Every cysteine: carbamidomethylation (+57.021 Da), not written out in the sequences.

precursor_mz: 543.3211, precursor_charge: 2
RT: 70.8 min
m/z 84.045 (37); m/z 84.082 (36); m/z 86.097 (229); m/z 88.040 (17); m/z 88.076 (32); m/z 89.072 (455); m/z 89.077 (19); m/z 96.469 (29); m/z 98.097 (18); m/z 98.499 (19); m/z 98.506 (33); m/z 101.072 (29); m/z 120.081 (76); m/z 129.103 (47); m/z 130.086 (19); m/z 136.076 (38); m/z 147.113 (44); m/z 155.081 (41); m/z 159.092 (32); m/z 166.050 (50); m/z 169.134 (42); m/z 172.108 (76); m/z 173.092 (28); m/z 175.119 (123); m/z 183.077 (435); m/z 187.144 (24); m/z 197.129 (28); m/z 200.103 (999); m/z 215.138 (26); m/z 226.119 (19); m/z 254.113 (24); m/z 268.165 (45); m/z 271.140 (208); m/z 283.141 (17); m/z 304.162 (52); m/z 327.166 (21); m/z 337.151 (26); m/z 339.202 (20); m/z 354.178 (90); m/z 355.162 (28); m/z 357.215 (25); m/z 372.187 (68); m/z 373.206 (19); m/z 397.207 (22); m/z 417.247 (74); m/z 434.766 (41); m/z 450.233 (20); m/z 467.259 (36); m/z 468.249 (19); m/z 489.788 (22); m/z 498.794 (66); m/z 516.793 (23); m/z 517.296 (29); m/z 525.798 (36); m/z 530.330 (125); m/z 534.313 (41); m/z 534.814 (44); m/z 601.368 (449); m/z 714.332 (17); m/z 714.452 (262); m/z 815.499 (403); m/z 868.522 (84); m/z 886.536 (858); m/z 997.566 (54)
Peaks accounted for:
b2: 200.103
y8: 886.536
y5: 601.368
b2-NH3: 183.077
y7: 815.499
y6: 714.452
immonium L/I: 86.097
b3: 271.140
y4: 530.330
y1: 175.119
b4-H2O: 354.178
y8-H2O: 868.522
a2: 172.108
y3: 417.247
b4: 372.187
y9-H2O 2+: 498.794
y9-NH3: 997.566
y2: 304.162
precursor-H2O 2+ isotope: 534.814
int. AT-H2O: 155.081
y8-H2O 2+: 434.766
precursor-H2O 2+: 534.313
immonium E-H2O: 84.045
b5-H2O: 467.259
immonium Q: 101.072
b4-NH3: 355.162
int. AT: 173.092
int. TI-H2O: 197.129
int. TI: 215.138
int. ATIA: 357.215
int. TI-CO: 187.144
b3-NH3: 254.113
b5-NH3: 468.249
Proposed peptide: AQATIALLER - confident
Modifications: none | Chemical formula: C47H84N14O15 | Backbone bonds with an ion: 8 of 9 | Neutral mass: 1084.628 Da

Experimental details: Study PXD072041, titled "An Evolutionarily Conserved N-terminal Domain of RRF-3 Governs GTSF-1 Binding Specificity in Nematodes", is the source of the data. The study's record names Caenorhabditis briggsae and Pristionchus pacificus. The sample: material: whole animals (gravid adults); genotype: wild type; treatment: IgG control (rabbit IgG); time: adult; extract: immunoprecipitation. Cleavage enzyme: trypsin. These are HCD spectra acquired on Q Exactive Plus.